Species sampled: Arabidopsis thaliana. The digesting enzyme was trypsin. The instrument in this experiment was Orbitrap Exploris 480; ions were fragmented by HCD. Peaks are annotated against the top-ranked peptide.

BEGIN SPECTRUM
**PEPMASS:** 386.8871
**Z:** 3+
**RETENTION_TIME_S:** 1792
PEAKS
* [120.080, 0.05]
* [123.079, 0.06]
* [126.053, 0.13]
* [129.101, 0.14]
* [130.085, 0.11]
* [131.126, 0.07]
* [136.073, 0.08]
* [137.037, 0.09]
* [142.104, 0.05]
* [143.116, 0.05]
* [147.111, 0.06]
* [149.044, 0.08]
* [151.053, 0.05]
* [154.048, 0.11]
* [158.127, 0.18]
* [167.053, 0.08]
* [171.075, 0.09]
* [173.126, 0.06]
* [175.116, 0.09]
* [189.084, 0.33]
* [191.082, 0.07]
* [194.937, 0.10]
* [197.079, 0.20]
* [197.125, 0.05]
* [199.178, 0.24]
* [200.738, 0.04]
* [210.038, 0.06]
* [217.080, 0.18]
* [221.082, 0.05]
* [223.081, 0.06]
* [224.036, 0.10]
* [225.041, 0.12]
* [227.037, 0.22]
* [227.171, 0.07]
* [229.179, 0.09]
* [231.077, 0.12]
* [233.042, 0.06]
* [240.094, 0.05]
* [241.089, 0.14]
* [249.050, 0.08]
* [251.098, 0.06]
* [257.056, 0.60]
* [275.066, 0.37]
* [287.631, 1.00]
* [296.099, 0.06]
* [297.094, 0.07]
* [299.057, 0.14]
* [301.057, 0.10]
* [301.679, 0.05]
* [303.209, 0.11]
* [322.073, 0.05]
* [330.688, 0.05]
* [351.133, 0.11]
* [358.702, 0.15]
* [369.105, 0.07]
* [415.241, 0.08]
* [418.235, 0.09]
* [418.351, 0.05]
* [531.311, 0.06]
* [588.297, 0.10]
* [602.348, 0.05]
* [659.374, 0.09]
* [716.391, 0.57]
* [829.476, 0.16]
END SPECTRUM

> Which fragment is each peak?
- 129.101: y1-H2O
- 130.085: y1-NH3
- 147.111: y1
- 189.084: a2
- 217.080: b2
- 301.679: y5^2
- 303.209: y2
- 358.702: y7^2
- 415.241: y8^2
- 418.235: y3
- 531.311: y4
- 602.348: y5
- 659.374: y6
- 716.391: y7
- 829.476: y8

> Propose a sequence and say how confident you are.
{"SEILGGAIDRK": 0.99}

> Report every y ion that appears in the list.
y1, y2, y3, y4, y5, y6, y7 and y8.